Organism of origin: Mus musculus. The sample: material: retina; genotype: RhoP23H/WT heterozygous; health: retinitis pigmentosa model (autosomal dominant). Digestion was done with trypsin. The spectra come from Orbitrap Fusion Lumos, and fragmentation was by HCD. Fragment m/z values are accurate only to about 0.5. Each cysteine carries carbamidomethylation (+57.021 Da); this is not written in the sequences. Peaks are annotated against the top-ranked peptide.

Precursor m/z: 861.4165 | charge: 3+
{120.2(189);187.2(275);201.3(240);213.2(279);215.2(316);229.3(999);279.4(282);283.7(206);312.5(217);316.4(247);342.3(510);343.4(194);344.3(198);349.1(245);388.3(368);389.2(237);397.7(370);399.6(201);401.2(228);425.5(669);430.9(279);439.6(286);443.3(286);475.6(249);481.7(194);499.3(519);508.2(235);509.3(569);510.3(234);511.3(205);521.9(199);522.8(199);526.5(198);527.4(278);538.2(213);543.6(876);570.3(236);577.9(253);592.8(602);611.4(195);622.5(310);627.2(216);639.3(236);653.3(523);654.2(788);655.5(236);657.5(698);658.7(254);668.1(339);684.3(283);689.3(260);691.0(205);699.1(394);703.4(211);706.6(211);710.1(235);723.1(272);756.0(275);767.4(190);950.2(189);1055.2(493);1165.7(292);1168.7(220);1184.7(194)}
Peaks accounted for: 349.1 [y3], 388.3 [b3], 443.3 [b7++], 508.2 [b8++], 509.3 [y4], 510.3 [y4 isotope], 543.6 [b9++], 592.8 [b10++], 622.5 [y5], 657.5 [b11++], 699.1 [b12-H2O++], 1168.7 [y11], 1184.7 [b10]
Assignment: NCLVK[Carbamyl]NLEAVETLGSTSTICSDK
P(correct): 0.85
Calculated mass: 2581.2364 Da
Error: -3.4 ppm
Bonds covered: 10 of 22
Order taken from the database: N1-L3, V4-L7, L13-T18, S21-K23